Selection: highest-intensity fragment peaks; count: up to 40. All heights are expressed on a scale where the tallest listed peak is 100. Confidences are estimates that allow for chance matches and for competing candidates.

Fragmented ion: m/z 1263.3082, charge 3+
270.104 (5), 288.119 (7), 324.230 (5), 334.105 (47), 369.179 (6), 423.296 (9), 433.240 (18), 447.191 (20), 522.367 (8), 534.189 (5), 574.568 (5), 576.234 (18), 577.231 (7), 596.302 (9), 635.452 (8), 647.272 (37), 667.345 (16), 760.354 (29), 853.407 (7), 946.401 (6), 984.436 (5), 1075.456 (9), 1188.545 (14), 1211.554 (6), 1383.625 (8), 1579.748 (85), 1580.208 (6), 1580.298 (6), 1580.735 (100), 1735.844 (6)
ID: DAM(ox)IEAIDAEIPLLVVITEGVPVGDSAEAWAYAQSK
Estimated confidence: 0.90
PTMs: oxidation on M3
Chemical formula: C169H267N39O57S
Error: +3.0 ppm
Share of listed intensity explained: 73%
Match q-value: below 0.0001
Source protein: Succinate--CoA ligase [ADP-forming] subunit alpha (sucD, A0AAJ5VD31)
Matched peaks: 433.240: y4 | 596.302: y5 | 667.345: y6 | 853.407: y7 | 1211.554: y11 | 1383.625: y13 | 1579.748: y15 | 1735.844: y17 | 334.105: b3 | 447.191: b4 | 576.234: b5 | 647.272: b6 | 760.354: b7 | 946.401: b9 | 1075.456: b10 | 1188.545: b11 | 288.119: internal TEG | 324.230: internal IPL | 369.179: internal PVGD | 423.296: internal PLLV | 522.367: internal PLLVV | 635.452: internal PLLVVI

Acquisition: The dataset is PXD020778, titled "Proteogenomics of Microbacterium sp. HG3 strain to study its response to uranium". Species: Microbacterium sp. Sample details: strain: HG3. Protease: trypsin. The instrument in this experiment was Q Exactive HF.